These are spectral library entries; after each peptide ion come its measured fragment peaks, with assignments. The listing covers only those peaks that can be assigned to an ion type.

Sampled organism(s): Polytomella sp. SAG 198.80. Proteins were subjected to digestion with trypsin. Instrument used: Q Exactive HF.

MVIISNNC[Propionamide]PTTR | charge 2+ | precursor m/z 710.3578
963.425, 100 = y(8)
1076.505, 58 = y(9)
1189.583, 39 = y(10)
701.362, 21 = precursor-H2O++
876.397, 16 = y(7)
755.375, 13 = b(7)-NH3
474.261, 11 = y(4)
231.116, 9 = b(2)
648.311, 7 = y(5)
762.350, 6 = y(6)
203.121, 6 = a(2)
658.348, 4 = b(6)
344.201, 4 = b(3)
Estimated probability: 0.90